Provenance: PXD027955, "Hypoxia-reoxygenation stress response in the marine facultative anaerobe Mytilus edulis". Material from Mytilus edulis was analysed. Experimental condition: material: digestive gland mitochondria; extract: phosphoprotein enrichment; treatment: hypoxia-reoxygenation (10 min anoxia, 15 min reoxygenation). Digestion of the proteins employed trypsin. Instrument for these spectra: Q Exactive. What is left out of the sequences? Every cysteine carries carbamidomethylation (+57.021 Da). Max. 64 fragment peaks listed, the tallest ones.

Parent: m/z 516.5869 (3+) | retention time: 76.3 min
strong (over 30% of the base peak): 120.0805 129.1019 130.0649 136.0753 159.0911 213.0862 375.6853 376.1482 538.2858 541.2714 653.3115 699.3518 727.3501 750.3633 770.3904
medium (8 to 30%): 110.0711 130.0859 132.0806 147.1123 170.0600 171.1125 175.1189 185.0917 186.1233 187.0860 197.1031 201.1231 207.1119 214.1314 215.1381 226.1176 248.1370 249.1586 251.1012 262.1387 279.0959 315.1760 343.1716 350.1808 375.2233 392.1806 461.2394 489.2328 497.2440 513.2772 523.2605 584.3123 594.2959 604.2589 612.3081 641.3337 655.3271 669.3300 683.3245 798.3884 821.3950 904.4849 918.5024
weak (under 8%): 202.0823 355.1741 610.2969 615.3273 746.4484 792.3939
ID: GREPTWAPDYLDK
Est. probability: 99%
PTMs: none; Chemical formula: C70H102N18O22; Precursor error: -1.8 ppm; Intensity explained: 69%; Bonds covered: 10 of 12; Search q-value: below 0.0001; Observed mass: 1546.739 Da; Stretches of unproven order: G1-R2, P4-T5
Peak assignments: 147.1123 (y1) | 262.1387 (y2) | 375.2233 (y3) | 538.2858 (y4) | 653.3115 (y5) | 750.3633 (y6) | 375.6853 (y6++) | 821.3950 (y7) | 214.1314 (b2) | 343.1716 (b3) | 541.2714 (b5) | 727.3501 (b6) | 798.3884 (b7) | 129.1019 (y1-H2O) | 130.0859 (y1-NH3) | 197.1031 (b2-NH3) | 523.2605 (b5-H2O) | 355.1741 (b6-H2O++) | 315.1760 (a3) | 513.2772 (a5) | 699.3518 (a6) | 770.3904 (a7) | 185.0917 (PD-CO internal) | 213.0862 (PD internal) | 251.1012 (DY-CO internal) | 279.0959 (DY internal) | 376.1482 (PDY internal) | 392.1806 (DYL internal) | 489.2328 (PDYL internal) | 604.2589 (PDYLD internal) | 136.0753 (immonium Y) | 159.0911 (immonium W)